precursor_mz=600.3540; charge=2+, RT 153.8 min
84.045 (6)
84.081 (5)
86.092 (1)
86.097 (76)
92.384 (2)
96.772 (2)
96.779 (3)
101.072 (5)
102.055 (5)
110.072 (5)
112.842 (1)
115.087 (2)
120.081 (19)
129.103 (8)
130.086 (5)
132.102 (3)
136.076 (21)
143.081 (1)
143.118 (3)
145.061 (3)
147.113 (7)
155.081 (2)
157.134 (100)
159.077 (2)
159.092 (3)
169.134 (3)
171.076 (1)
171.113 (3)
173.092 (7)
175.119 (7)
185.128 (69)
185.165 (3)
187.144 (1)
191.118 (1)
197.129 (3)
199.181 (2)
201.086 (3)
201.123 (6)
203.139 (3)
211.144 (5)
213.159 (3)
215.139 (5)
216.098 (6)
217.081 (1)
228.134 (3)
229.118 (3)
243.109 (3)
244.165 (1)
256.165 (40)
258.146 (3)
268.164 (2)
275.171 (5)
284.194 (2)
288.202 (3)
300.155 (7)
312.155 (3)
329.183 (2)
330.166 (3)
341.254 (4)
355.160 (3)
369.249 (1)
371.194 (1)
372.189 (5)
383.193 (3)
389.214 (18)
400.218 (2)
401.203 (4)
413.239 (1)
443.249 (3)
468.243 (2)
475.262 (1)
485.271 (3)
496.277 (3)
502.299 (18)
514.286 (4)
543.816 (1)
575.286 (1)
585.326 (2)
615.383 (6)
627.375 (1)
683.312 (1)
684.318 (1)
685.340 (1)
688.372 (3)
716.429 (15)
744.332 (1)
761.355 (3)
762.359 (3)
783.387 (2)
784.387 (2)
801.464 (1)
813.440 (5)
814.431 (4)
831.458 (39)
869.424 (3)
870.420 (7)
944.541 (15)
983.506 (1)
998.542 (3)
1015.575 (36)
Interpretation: AIAIDTILNQK
P(correct): 50%
Other contenders: AIAIDTIINQK [50%]
These differ only by I and L, which have the same mass.
Measured neutral mass: 1198.693 Da
Annotation for the first candidate: [(147.11, "y1"), (275.17, "y2"), (389.21, "y3"), (502.30, "y4"), (615.38, "y5"), (716.43, "y6"), (831.46, "y7"), (944.54, "y8"), (1015.58, "y9"), (185.13, "b2"), (256.17, "b3"), (369.25, "b4"), (585.33, "b6"), (129.10, "y1-H2O"), (130.09, "y1-NH3"), (258.15, "y2-NH3"), (372.19, "y3-NH3"), (485.27, "y4-NH3"), (813.44, "y7-H2O"), (814.43, "y7-NH3"), (998.54, "y9-NH3"), (157.13, "a2"), (341.25, "a4"), (187.14, "internal TI-CO"), (197.13, "internal TI-H2O"), (201.12, "internal ID-CO"), (215.14, "internal TI"), (217.08, "internal DT"), (228.13, "internal LN"), (229.12, "internal ID"), (243.11, "internal NQ"), (300.16, "internal AID"), (312.16, "internal IDT-H2O"), (330.17, "internal IDT"), (401.20, "internal AIDT"), (413.24, "internal IAID"), (443.25, "internal IDTI"), (84.05, "immonium Q-NH3"), (84.08, "immonium K-NH3"), (86.10, "immonium L/I"), (101.07, "immonium Q")]

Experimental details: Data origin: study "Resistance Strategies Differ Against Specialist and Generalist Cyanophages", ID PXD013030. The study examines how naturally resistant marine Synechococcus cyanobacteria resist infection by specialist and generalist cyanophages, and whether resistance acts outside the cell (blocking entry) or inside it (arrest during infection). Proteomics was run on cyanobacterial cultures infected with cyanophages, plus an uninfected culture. The sample: organism: Synechococcus; treatment: cyanophage infection. The digest was prepared with trypsin. The mass spectrometer used was Q Exactive, with HCD as the fragmentation method.